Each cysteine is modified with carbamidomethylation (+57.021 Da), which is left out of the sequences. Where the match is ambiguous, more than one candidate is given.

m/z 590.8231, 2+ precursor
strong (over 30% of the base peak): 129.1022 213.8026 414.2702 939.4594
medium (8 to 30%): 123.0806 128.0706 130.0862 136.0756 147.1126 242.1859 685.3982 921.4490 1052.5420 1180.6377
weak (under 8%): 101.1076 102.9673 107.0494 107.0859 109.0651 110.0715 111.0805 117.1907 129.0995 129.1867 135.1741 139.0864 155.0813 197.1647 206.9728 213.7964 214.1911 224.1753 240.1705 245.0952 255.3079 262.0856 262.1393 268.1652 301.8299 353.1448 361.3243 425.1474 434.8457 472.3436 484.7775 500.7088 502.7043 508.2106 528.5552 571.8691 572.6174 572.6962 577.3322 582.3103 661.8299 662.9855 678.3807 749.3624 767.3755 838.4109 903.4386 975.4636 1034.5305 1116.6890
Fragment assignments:
mz,ion
147.1126,y1 +K
414.2702,y4 +PGI
577.3322,y5 +Y
678.3807,y6 +T
838.4109,y7 +C
939.4594,y8 +T
1052.5420,y9 +L
242.1859,b2 +KL
767.3755,b6
921.4490,b8 +PG
1034.5305,b9 +I
129.1022,y1-H2O
130.0862,y1-NH3
224.1753,b2-H2O
749.3624,b6-H2O
903.4386,b8-H2O
101.1076,a1
214.1911,a2
582.3103,precursor-NH3++
1180.6377,precursor
155.0813,internal PG
262.0856,internal TC
268.1652,internal PGI
425.1474,internal CTY
136.0756,imm(Y)
Matches: {"KLTCTYPGIK": "99%"}
Modified residues: only the fixed ones
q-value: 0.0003
From protein: Phosphoribulokinase (prk, P37101)
Precursor neutral mass: 1179.632 Da

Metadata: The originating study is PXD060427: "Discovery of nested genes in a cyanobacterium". The sample analysed here came from Synechocystis sp. PCC 6803. Conditions of this sample: strain: PCC 6803; material: cells; genotype: wild type with plasmid pVZ322S expressing Slr1079-3xFLAG; treatment: bait: Slr1079-3xFLAG; time: 24 h after rhamnose induction; medium: CD medium (high-density cultivation); extract: anti-FLAG co-immunoprecipitation eluate. Proteolysis: trypsin. Source instrument: Q Exactive HF. Processing: isotope clusters collapsed and converted to charge 1; other peaks left as measured.